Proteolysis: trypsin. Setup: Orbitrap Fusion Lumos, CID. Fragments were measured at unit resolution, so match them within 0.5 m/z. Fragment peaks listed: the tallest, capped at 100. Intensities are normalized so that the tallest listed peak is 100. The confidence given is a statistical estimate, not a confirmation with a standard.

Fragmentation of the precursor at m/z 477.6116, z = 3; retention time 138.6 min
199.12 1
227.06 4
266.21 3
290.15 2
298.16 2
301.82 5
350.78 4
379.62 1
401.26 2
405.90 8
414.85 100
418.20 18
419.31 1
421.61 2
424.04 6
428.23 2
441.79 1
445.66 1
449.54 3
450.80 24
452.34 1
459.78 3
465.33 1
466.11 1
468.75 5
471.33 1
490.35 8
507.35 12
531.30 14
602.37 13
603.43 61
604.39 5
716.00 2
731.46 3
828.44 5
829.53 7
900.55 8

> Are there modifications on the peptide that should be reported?
Yes. Modification(s): a TMT 6/10/11-plex tag on the N-terminus.

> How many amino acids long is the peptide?
10 residues long.

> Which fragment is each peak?
290.15 (y2); 418.20 (y3); 531.30 (y4); 266.21 (y4(2+)); 602.37 (y5); 301.82 (y5(2+)); 731.46 (y6); 828.44 (y7); 414.85 (y7(2+)); 490.35 (b2); 603.43 (b3); 350.78 (b4(2+)); 829.53 (b5); 900.55 (b6); 450.80 (b6(2+)); 507.35 (b7(2+)); 405.90 (y7-18(2+)); 419.31 (y3 13C); 604.39 (b3 13C)

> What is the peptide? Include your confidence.
(+229.16)-LFIPEAIQDR
Certainty: 99%

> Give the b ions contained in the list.
b2, b3, b4, b5, b6 and b7.